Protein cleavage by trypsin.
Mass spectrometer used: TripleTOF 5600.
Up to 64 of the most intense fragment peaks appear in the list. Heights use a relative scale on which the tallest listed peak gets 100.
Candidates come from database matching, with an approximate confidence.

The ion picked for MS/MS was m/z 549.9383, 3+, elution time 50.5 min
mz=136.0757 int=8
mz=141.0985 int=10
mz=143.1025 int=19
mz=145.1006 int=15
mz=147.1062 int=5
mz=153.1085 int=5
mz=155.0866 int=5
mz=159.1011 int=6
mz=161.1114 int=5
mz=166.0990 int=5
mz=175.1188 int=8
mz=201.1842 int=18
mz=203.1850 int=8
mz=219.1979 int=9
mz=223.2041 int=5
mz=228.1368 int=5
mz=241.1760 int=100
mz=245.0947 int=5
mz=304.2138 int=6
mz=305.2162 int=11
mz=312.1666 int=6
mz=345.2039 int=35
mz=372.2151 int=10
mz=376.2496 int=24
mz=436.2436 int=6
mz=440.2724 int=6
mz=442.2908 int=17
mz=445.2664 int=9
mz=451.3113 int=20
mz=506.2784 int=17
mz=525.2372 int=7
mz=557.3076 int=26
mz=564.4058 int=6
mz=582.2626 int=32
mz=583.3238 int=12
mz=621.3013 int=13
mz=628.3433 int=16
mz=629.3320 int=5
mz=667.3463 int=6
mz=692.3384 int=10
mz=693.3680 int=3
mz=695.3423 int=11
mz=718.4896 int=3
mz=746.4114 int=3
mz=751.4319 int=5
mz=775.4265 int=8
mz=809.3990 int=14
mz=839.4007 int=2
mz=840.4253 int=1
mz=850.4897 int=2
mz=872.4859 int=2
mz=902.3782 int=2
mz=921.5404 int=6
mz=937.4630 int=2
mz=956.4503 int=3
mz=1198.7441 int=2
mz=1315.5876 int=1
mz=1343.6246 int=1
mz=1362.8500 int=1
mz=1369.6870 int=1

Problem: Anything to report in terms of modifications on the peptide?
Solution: Yes, record an iTRAQ 8-plex tag on the N-terminus, methylthio (MMTS) blocking on C2 and oxidation on M10.

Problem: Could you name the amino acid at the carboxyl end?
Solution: R, arginine.

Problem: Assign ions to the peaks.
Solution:
ion	m/z
y1	175.1188
y4	506.2784
y5	621.3013
y6	692.3384
y7	839.4007
b1	376.2496
b2	525.2372
b3	582.2626
b4	695.3423
b5	809.3990
b6	956.4503
y6-CH4SO	628.3433

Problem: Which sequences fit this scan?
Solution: [iTRAQ8plex]-AC[Methylthio]GLNFADLM[Oxidation]AR (almost certain, 99%)

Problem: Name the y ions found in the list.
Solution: y1, y4, y5, y6 and y7.

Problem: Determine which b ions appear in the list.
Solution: b1, b2, b3, b4, b5 and b6.